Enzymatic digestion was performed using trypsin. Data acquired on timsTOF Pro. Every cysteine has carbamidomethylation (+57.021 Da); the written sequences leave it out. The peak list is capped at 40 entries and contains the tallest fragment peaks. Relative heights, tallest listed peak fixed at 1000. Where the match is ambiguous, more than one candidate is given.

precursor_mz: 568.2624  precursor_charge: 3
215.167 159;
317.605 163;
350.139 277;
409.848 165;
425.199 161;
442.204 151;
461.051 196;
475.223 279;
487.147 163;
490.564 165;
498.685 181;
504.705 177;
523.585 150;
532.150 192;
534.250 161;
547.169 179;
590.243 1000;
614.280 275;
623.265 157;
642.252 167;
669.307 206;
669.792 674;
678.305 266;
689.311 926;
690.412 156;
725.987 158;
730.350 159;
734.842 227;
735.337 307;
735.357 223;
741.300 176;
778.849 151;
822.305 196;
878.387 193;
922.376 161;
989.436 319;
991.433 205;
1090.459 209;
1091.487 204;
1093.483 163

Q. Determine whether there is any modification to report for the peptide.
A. None to report.

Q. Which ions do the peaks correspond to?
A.
475.223 y4
590.243 y5
689.311 y6
989.436 y8
614.280 y10++
678.305 y11++
734.842 y12++
669.307 y11-H2O++
669.792 y11-NH3++

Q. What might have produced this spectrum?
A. FSIQHTYHVDANDR 0.99

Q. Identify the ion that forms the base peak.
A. The identity of the m/z 590.243 peak is y5: the last 5 residues (DANDR), charge 1+.

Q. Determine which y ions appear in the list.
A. y4, y5, y6, y8, y10, y11 and y12.

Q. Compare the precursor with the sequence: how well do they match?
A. Taking 568.2693 as the calculated m/z, the error equals -12.1 ppm.